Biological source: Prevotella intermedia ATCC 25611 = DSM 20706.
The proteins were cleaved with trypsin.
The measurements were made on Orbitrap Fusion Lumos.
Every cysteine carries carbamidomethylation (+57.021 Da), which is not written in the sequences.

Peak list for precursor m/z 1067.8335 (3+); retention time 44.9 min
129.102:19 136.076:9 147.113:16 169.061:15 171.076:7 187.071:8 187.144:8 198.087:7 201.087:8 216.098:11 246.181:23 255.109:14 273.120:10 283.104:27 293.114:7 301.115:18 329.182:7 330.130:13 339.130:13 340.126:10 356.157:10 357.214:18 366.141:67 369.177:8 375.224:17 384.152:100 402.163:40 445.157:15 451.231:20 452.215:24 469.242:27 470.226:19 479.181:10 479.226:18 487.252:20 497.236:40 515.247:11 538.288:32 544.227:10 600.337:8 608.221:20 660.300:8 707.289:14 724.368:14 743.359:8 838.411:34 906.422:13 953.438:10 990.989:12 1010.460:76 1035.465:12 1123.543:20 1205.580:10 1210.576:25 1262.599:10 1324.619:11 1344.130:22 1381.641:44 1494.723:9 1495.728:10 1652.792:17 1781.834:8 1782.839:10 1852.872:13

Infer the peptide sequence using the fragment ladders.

The precursor appears at m/z 1067.8335 with charge 3+; its neutral mass is 3200.479 Da.

y series read C-terminus first; origin at water plus a proton (19.018):
y1 147.113: +128.095 = K
y2 246.181: +99.068 = V
y3 375.224: +129.043 = E
y4 538.288: +163.064 = Y
y5 724.368: +186.080 = W
y6 838.411: +114.043 = N
y7 953.438: +115.027 = D
y8 1010.460: +57.022 = G
y9 1123.543: +113.083 = L/I
y10 1210.576: +87.033 = S
y11 1324.619: +114.043 = N
y12 1381.641: +57.022 = G
y13 1494.723: +113.082 = L/I
y15 1652.792: +158.069 = tentatively A + S, or G + T, order unknown
y16 1781.834: +129.042 = E
y17 1852.872: +71.038 = A
MH+ minus the last y ion: 1348.61 = an unresolved gap

b ladder as read from the N-terminus, with a proton (1.007) as the base:
b ion 187.071: +186.064 = tentatively W, or A + D, or E + G, order unknown
b ion 301.115: +114.044 = N
b ion 402.163: +101.048 = T
b ion 515.247: +113.084 = L/I

Given the precursor mass, the b ion at 515.247 and the y ion at 1852.872 break bonds that are 834.37 apart: an unresolved gap

Result: <186.064>NTL<834.37>AE<158.069>LGNSLGDNWYEVK, incomplete where a mass is shown. L is written for L/I.

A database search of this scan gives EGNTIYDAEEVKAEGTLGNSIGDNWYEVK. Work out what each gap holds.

- EG: calculated 186.064, observed 186.064
- YDAEEVK: calculated 834.376, observed 834.37
- GT: calculated 158.069, observed 158.069
The peptide's calculated mass is 3200.479 Da.

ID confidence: confident
Labelled peaks: y1+ = 147.113; y2+ = 246.181; y3+ = 375.224; y4+ = 538.288; y5+ = 724.368; y6+ = 838.411; y7+ = 953.438; y8+ = 1010.460; y9+ = 1123.543; y10+ = 1210.576; y11+ = 1324.619; y12+ = 1381.641; y13+ = 1494.723; y15+ = 1652.792; y16+ = 1781.834; y17+ = 1852.872; y18++ = 990.989; y23++ = 1262.599; y24++ = 1344.130; b2+ = 187.071; b3+ = 301.115; b4+ = 402.163; b5+ = 515.247; y1-H2O+ = 129.102; y3-H2O+ = 357.214; b2-H2O+ = 169.061; b3-H2O+ = 283.104; b4-H2O+ = 384.152; b5-H2O+ = 497.236; b6-H2O+ = 660.300; a3+ = 273.120; a5+ = 487.252; int(NT-H2O) = 198.087; int(AE) = 201.087; int(NT) = 216.098; int(YE) = 293.114; int(NTI) = 329.182; int(AEE) = 330.130; int(DAEE) = 445.157; int(YDAE) = 479.181; imm(Y) = 136.076; y13+ isotope = 1495.728; y16+ isotope = 1782.839